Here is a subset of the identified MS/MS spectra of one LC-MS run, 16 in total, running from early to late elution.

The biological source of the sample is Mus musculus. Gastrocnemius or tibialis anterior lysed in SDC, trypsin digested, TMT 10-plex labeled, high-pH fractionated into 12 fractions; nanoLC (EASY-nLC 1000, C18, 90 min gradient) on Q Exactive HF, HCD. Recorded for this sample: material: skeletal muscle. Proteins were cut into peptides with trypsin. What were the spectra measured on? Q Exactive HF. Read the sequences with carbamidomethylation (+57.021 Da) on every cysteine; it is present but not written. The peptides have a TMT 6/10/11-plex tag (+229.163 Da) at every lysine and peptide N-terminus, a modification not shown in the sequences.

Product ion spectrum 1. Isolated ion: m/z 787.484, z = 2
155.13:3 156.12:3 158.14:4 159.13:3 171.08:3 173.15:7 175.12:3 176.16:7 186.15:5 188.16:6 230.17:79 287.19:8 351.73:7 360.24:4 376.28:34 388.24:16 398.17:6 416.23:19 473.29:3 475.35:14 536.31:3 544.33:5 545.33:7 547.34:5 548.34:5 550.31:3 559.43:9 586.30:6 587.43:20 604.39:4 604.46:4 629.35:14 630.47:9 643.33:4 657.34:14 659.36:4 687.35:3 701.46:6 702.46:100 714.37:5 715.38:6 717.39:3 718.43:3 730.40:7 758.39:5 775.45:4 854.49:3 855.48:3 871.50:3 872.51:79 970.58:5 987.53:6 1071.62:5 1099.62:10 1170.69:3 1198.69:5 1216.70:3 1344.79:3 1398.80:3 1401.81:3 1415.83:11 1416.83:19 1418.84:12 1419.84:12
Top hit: KDPGNEVK, 0.99
From protein: Enoyl-CoA delta isomerase 2 (Eci2, Q9WUR2)
What each peak is:
  376.28 y1
  475.35 y2
  604.39 y3
  718.43 y4
  775.45 y5
  872.51 y6
  987.53 y7
  587.43 b1
  702.46 b2
  970.58 b5
  1099.62 b6
  550.31 b6^2
  1198.69 b7
  854.49 y6-18
  855.48 y6-17
  559.43 a1
  1071.62 a6
  1170.69 a7
  398.17 internal-PGNE
  230.17 whole tag

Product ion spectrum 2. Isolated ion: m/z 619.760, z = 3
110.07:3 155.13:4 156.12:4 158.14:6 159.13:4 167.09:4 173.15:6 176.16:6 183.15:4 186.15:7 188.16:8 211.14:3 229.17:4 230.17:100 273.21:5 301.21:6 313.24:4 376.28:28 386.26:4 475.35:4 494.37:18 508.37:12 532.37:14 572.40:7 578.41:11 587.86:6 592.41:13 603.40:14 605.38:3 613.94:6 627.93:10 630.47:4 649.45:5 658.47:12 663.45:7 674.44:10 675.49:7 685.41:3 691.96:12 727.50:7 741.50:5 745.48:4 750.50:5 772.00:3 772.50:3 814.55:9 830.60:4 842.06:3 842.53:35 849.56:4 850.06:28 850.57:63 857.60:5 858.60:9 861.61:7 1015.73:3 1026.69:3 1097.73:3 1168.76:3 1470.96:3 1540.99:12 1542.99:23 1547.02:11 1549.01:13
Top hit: AKKPAAAGVK, 0.90
What each peak is:
  376.28 y1
  475.35 y2
  532.37 y3
  603.40 y4
  674.44 y5
  745.48 y6
  842.53 y7
  301.21 b1
  658.47 b2
  1015.73 b3
  508.37 b3^2
  592.41 b5^2
  627.93 b6^2
  663.45 b7^2
  691.96 b8^2
  741.50 b9^2
  273.21 a1
  630.47 a2
  230.17 whole tag

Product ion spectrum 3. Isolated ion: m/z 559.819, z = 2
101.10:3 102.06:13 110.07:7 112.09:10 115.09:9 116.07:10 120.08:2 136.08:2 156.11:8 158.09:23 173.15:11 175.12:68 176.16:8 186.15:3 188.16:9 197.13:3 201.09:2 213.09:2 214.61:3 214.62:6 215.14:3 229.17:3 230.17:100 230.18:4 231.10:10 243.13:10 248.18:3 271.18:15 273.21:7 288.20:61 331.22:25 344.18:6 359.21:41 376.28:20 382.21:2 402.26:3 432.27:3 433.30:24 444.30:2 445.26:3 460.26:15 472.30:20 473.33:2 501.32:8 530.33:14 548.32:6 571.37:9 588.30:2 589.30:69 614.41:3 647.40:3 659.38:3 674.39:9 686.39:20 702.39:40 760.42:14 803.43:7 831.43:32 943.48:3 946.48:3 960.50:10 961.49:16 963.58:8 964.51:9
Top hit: ETELELR, 0.99
What each peak is:
  175.12 y1
  288.20 y2
  530.33 y4
  659.38 y5
  760.42 y6
  359.21 b1
  460.26 b2
  589.30 b3
  702.39 b4
  831.43 b5
  158.09 y1-17
  271.18 y2-17
  331.22 a1
  432.27 a2
  674.39 a4
  803.43 a5
  213.09 internal-TE-18
  215.14 internal-EL-28
  231.10 internal-TE
  243.13 internal-EL
  344.18 internal-TEL
  102.06 imm. E
  112.09 imm. R-17
  230.17 whole tag

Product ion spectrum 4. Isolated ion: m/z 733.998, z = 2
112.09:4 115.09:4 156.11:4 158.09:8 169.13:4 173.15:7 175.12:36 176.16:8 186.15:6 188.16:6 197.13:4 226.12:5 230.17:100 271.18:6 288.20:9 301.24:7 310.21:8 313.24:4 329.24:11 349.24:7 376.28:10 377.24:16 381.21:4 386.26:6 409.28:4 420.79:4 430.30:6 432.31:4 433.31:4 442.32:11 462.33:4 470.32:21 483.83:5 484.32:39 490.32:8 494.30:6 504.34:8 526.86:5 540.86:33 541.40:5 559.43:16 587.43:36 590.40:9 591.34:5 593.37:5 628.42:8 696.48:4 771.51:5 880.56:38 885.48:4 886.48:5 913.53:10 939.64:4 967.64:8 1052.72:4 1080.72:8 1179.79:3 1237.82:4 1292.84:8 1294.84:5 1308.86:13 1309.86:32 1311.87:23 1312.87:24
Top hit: KPSPVLVLR, 0.99
From protein: Titin (Ttn, A2ASS6)
What each peak is:
  175.12 y1
  288.20 y2
  696.48 y6
  880.56 y8
  587.43 b1
  771.51 b3
  967.64 b5
  484.32 b5^2
  1080.72 b6
  540.86 b6^2
  1179.79 b7
  590.40 b7^2
  158.09 y1-17
  271.18 y2-17
  559.43 a1
  939.64 a5
  1052.72 a6
  310.21 internal-PVL
  381.21 internal-PSPV
  409.28 internal-PVLV
  494.30 internal-PSPVL
  593.37 internal-PSPVLV
  112.09 imm. R-17
  230.17 whole tag

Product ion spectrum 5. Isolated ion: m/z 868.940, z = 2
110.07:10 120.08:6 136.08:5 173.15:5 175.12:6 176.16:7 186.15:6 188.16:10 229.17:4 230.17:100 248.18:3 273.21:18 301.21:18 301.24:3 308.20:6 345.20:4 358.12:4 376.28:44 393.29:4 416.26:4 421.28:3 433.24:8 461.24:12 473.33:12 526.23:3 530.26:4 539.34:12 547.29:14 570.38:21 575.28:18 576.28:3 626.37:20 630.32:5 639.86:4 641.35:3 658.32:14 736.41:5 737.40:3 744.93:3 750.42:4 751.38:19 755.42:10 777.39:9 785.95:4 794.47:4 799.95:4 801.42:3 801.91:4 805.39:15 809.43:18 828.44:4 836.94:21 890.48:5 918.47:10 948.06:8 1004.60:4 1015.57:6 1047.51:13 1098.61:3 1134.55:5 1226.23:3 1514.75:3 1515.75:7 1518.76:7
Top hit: ACNM[Oxidation]FLESYK, 0.90
From protein: Ryanodine receptor 1 (Ryr1, E9PZQ0)
What each peak is:
  376.28 y1
  539.34 y2
  626.37 y3
  755.42 y4
  1015.57 y6
  301.21 b1
  461.24 b2
  575.28 b3
  737.40 y4-18
  1098.61 y7-64
  658.32 b4-64
  805.39 b5-64
  918.47 b6-64
  1047.51 b7-64
  1134.55 b8-64
  273.21 a1
  433.24 a2
  547.29 a3
  836.94 p-64^2
  120.08 imm. F
  136.08 imm. Y
  230.17 whole tag

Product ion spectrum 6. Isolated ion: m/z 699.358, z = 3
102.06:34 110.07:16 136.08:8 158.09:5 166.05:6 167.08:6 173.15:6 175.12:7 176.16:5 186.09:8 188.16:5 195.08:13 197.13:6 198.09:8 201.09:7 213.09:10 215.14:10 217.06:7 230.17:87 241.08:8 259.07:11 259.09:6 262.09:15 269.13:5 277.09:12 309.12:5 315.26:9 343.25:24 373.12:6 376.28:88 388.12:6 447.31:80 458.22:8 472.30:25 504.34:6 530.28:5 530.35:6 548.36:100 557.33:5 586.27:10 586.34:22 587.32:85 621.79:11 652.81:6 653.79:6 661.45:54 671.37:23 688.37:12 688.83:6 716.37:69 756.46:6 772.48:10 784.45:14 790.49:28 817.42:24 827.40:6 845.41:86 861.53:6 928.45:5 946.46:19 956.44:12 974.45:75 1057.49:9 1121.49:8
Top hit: LEDEEEM[Oxidation]NAELTAK, 0.99
What each peak is:
  376.28 y1
  447.31 y2
  548.36 y3
  661.45 y4
  790.49 y5
  861.53 y6
  343.25 b1
  472.30 b2
  587.32 b3
  716.37 b4
  845.41 b5
  974.45 b6
  1121.49 b7
  530.35 y3-18
  772.48 y5-18
  827.40 b5-18
  956.44 b6-18
  1057.49 b7-64
  315.26 a1
  688.37 a4
  817.42 a5
  946.46 a6
  158.09 internal-NA-28
  186.09 internal-NA
  197.13 internal-LT-18
  201.09 internal-AE
  215.14 internal-LT
  241.08 internal-EE-18
  259.07 internal-EM[Oxidation]-18
  259.09 internal-EE
  262.09 internal-M[Oxidation]N
  277.09 internal-EM[Oxidation]
  102.06 imm. E
  230.17 whole tag

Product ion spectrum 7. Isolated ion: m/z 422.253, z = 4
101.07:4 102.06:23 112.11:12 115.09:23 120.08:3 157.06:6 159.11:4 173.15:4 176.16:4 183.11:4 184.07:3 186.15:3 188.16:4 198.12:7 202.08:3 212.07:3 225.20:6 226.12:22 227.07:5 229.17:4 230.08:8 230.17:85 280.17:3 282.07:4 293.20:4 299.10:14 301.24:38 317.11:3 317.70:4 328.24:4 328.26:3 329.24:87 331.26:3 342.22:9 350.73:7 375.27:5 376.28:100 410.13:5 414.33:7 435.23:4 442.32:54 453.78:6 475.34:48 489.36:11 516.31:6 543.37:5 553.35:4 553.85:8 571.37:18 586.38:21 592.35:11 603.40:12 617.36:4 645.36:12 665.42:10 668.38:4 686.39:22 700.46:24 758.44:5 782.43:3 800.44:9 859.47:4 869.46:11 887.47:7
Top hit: VLEDNSVPQVK, 0.99
From protein: Pyruvate dehydrogenase E1 component subunit beta, mitochondrial (Pdhb, Q9D051)
What each peak is:
  376.28 y1
  475.34 y2
  603.40 y3
  700.46 y4
  350.73 y4^2
  329.24 b1
  442.32 b2
  571.37 b3
  686.39 b4
  800.44 b5
  887.47 b6
  586.38 y3-17
  342.22 y4-17^2
  553.35 b3-18
  668.38 b4-18
  782.43 b5-18
  869.46 b6-18
  301.24 a1
  414.33 a2
  543.37 a3
  859.47 a6
  184.07 internal-NS-18
  198.12 internal-PQ-28
  202.08 internal-NS
  226.12 internal-PQ
  230.08 internal-DN
  299.10 internal-DNS-18
  317.11 internal-DNS
  101.07 imm. Q
  102.06 imm. E
  230.17 whole tag

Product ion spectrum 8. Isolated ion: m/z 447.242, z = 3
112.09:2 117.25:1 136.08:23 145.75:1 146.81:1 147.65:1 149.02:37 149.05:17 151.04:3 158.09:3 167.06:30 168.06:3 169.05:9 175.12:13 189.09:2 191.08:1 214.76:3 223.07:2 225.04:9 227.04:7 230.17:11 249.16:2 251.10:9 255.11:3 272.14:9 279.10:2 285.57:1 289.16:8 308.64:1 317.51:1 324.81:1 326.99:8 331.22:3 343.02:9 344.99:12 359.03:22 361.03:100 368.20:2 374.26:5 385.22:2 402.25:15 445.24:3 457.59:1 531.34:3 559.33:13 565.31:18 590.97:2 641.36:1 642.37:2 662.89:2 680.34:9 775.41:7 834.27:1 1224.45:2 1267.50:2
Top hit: TDLTDYLNR, 0.99
From protein: Cytochrome b-c1 complex subunit 1, mitochondrial (Uqcrc1, Q9CZ13)
What each peak is:
  175.12 y1
  289.16 y2
  402.25 y3
  565.31 y4
  680.34 y5
  331.22 b1
  559.33 b3
  775.41 b5
  158.09 y1-17
  272.14 y2-17
  385.22 y3-17
  642.37 b4-18
  531.34 a3
  112.09 imm. R-17
  136.08 imm. Y
  230.17 whole tag

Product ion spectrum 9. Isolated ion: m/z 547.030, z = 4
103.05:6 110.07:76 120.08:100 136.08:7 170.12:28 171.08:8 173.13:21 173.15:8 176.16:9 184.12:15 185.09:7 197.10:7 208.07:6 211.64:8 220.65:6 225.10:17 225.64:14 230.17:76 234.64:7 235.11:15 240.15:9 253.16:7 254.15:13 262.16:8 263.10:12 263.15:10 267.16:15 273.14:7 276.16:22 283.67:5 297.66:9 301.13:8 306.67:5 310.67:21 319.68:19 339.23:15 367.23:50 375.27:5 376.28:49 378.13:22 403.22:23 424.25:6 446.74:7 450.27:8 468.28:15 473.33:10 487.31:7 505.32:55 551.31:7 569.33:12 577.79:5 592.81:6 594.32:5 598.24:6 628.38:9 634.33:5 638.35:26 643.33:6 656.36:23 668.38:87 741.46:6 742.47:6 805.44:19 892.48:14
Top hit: HTTSIFDDFSHYEK, 0.99
What each peak is:
  376.28 y1
  505.32 y2
  668.38 y3
  805.44 y4
  403.22 y4^2
  892.48 y5
  446.74 y5^2
  577.79 y7^2
  367.23 b1
  184.12 b1^2
  468.28 b2
  234.64 b2^2
  569.33 b3
  656.36 b4
  487.31 y2-18
  450.27 b2-18
  225.64 b2-18^2
  551.31 b3-18
  276.16 b3-18^2
  638.35 b4-18
  319.68 b4-18^2
  339.23 a1
  197.10 internal-SH-28
  225.10 internal-SH
  235.11 internal-FS
  263.10 internal-FD
  273.14 internal-HY-28
  301.13 internal-HY
  378.13 internal-FDD
  110.07 imm. H
  120.08 imm. F
  136.08 imm. Y
  230.17 whole tag

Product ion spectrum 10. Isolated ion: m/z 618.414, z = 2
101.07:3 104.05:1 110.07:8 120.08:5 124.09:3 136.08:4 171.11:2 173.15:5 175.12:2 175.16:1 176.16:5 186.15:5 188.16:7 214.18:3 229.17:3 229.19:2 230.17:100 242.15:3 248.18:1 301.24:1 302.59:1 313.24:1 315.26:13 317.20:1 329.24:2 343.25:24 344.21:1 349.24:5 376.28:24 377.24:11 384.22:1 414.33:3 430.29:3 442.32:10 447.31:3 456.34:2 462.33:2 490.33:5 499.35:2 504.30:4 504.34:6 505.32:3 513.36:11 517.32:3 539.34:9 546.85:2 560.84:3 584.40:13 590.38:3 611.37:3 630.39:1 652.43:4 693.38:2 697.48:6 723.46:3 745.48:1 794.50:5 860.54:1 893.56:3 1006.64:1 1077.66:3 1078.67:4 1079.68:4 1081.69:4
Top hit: LVAALYK, 0.98
What each peak is:
  376.28 y1
  539.34 y2
  652.43 y3
  723.46 y4
  794.50 y5
  893.56 y6
  343.25 b1
  442.32 b2
  513.36 b3
  584.40 b4
  697.48 b5
  860.54 b6
  315.26 a1
  414.33 a2
  242.15 internal-VAA
  136.08 imm. Y
  230.17 whole tag

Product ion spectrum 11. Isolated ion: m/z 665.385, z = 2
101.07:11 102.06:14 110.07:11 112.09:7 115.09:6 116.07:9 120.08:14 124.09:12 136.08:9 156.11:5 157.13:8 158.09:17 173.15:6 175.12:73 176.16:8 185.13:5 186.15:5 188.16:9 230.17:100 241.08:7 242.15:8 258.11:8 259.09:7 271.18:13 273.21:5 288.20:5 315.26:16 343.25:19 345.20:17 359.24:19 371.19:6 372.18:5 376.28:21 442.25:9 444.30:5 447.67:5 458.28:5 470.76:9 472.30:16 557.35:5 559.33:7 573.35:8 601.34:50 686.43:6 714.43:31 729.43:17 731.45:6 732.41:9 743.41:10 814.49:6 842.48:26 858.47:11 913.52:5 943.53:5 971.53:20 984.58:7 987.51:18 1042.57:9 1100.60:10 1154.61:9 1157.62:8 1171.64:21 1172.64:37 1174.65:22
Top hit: IEELQEALR, 0.99
From protein: Protein Hook homolog 3 (Hook3, Q8BUK6)
What each peak is:
  175.12 y1
  288.20 y2
  359.24 y3
  729.43 y6
  858.47 y7
  987.51 y8
  343.25 b1
  472.30 b2
  601.34 b3
  714.43 b4
  842.48 b5
  971.53 b6
  1042.57 b7
  158.09 y1-17
  271.18 y2-17
  315.26 a1
  444.30 a2
  573.35 a3
  686.43 a4
  814.49 a5
  943.53 a6
  157.13 internal-AL-28
  185.13 internal-AL
  241.08 internal-EE-18
  242.15 internal-LQ
  258.11 internal-QE
  259.09 internal-EE
  371.19 internal-ELQ
  372.18 internal-EEL
  101.07 imm. Q
  102.06 imm. E
  112.09 imm. R-17
  230.17 whole tag

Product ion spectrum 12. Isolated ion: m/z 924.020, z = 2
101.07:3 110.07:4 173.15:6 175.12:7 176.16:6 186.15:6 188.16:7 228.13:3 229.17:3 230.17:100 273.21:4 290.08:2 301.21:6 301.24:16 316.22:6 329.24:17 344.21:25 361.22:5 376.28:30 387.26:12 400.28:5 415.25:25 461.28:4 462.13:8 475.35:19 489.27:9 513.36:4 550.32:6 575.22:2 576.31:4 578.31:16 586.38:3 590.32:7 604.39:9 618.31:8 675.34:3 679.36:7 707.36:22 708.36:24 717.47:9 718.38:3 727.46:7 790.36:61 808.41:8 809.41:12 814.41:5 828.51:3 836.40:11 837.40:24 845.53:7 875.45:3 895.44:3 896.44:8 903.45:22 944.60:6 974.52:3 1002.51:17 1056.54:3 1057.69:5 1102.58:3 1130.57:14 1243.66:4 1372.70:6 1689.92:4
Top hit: VCEGDIVQLEVK, 0.90
From protein: Titin (Ttn, A2ASS6)
What each peak is:
  376.28 y1
  475.35 y2
  604.39 y3
  717.47 y4
  845.53 y5
  944.60 y6
  1057.69 y7
  329.24 b1
  489.27 b2
  618.31 b3
  675.34 b4
  790.36 b5
  903.45 b6
  1002.51 b7
  1130.57 b8
  1243.66 b9
  1372.70 b10
  586.38 y3-18
  828.51 y5-17
  301.24 a1
  461.28 a2
  590.32 a3
  875.45 a6
  974.52 a7
  1102.58 a8
  462.13 internal-CEGD
  101.07 imm. Q
  230.17 whole tag

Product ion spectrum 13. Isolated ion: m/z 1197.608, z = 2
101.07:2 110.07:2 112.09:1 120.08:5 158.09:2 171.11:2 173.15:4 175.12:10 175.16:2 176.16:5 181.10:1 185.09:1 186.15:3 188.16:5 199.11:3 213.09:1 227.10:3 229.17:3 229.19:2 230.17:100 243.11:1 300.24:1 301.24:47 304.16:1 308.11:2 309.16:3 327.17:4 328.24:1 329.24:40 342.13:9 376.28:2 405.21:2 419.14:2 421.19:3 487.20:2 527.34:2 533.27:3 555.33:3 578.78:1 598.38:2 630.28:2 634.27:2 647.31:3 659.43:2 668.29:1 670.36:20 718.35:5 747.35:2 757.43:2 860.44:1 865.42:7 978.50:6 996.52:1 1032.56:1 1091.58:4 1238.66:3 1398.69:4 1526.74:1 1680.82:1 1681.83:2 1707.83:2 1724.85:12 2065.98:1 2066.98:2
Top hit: VPEDPTQCFLLFANQTER, 0.99
From protein: NADH-cytochrome b5 reductase 1 (Cyb5r1, Q9DB73)
What each peak is:
  175.12 y1
  304.16 y2
  405.21 y3
  533.27 y4
  647.31 y5
  718.35 y6
  865.42 y7
  978.50 y8
  1091.58 y9
  1238.66 y10
  1398.69 y11
  1526.74 y12
  1724.85 y14
  2065.98 y17
  329.24 b1
  555.33 b3
  670.36 b4
  996.52 b7
  158.09 y1-17
  630.28 y5-17
  1707.83 y14-17
  301.24 a1
  527.34 a3
  171.11 internal-PT-28
  181.10 internal-PT-18
  185.09 internal-DP-28
  199.11 internal-PT
  213.09 internal-DP
  227.10 internal-PE
  243.11 internal-NQ
  308.11 internal-CF
  309.16 internal-PTQ-18
  327.17 internal-PTQ
  342.13 internal-PED
  421.19 internal-CFL
  487.20 internal-PTQC
  634.27 internal-PTQCF
  668.29 internal-PEDPTQ
  747.35 internal-PTQCFL
  101.07 imm. Q
  112.09 imm. R-17
  120.08 imm. F
  230.17 whole tag
  2066.98 y17 isotope

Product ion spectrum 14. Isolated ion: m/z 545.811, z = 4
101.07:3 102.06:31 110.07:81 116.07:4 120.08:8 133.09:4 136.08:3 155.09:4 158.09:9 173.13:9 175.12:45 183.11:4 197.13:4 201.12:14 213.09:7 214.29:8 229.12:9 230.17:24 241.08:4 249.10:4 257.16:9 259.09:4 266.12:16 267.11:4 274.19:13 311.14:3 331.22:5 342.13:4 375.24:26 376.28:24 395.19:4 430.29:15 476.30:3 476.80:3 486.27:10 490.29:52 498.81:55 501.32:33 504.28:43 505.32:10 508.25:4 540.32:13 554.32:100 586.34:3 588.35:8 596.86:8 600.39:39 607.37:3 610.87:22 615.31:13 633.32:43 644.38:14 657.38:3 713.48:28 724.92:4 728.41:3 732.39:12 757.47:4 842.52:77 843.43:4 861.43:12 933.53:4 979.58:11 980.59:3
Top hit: TVAVLEHQLVEVEETVR, 0.99
From protein: Tripartite motif-containing protein 72 (Trim72, Q1XH17)
What each peak is:
  175.12 y1
  274.19 y2
  375.24 y3
  504.28 y4
  633.32 y5
  732.39 y6
  861.43 y7
  331.22 b1
  430.29 b2
  501.32 b3
  600.39 b4
  713.48 b5
  842.52 b6
  979.58 b7
  490.29 b7^2
  554.32 b8^2
  610.87 b9^2
  724.92 b11^2
  158.09 y1-17
  257.16 y2-17
  486.27 y4-18
  615.31 y5-18
  843.43 y7-18
  173.13 internal-TV-28
  183.11 internal-TV-18
  201.12 internal-TV
  229.12 internal-VE
  241.08 internal-EE-18
  249.10 internal-EH-18
  259.09 internal-EE
  266.12 internal-HQ
  267.11 internal-EH
  508.25 internal-LEHQ
  101.07 imm. Q
  102.06 imm. E
  110.07 imm. H
  230.17 whole tag

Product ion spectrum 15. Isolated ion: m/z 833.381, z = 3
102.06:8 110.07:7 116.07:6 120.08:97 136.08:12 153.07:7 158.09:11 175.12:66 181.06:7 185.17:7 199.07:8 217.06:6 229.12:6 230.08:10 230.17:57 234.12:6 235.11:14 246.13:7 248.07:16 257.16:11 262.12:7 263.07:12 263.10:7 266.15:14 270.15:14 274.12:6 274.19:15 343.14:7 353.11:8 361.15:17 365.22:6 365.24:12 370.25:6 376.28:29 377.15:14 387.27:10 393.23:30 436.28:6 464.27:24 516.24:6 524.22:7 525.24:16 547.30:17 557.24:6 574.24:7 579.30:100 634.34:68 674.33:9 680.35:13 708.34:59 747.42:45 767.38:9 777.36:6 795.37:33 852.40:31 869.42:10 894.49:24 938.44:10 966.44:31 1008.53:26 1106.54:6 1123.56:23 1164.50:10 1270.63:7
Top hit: YADESGNM[Oxidation]DFDNFISCLVR, 0.99
From protein: Calpain small subunit 1 (Capns1, O88456)
What each peak is:
  175.12 y1
  274.19 y2
  387.27 y3
  547.30 y4
  634.34 y5
  747.42 y6
  894.49 y7
  1008.53 y8
  1123.56 y9
  1270.63 y10
  393.23 b1
  464.27 b2
  579.30 b3
  708.34 b4
  795.37 b5
  852.40 b6
  966.44 b7
  158.09 y1-17
  257.16 y2-17
  370.25 y3-17
  1106.54 y9-17
  777.36 b5-18
  1164.50 b9-64
  365.24 a1
  436.28 a2
  680.35 a4
  767.38 a5
  938.44 a7
  230.08 internal-DN
  234.12 internal-NF-28
  235.11 internal-DF-28
  246.13 internal-CL-28
  248.07 internal-SC
  262.12 internal-NF
  263.07 internal-M[Oxidation]D
  263.10 internal-DF
  274.12 internal-CL
  343.14 internal-ISC-18
  361.15 internal-ISC
  377.15 internal-FDN
  524.22 internal-FDNF
  102.06 imm. E
  120.08 imm. F
  136.08 imm. Y
  230.17 whole tag

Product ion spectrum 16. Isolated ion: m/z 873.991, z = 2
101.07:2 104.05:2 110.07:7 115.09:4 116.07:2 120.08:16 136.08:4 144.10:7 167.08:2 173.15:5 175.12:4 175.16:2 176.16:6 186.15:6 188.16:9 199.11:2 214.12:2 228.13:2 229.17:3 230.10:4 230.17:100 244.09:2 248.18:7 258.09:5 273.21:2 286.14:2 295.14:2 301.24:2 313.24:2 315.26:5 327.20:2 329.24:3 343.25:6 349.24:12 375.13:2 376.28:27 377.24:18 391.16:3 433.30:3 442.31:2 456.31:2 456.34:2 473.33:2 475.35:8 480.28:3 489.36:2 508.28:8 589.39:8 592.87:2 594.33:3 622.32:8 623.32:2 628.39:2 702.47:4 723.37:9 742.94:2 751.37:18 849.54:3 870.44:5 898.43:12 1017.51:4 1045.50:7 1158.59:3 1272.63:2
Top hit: FMNEFFLNVK, 0.99
From protein: Cysteine--tRNA ligase, cytoplasmic (Cars1, Q9ER72)
What each peak is:
  376.28 y1
  475.35 y2
  589.39 y3
  702.47 y4
  849.54 y5
  377.24 b1
  508.28 b2
  622.32 b3
  751.37 b4
  898.43 b5
  1045.50 b6
  1158.59 b7
  1272.63 b8
  349.24 a1
  480.28 a2
  594.33 a3
  723.37 a4
  870.44 a5
  1017.51 a6
  327.20 internal-LNV
  375.13 internal-MNE
  391.16 internal-NEF
  104.05 imm. M
  120.08 imm. F
  230.17 whole tag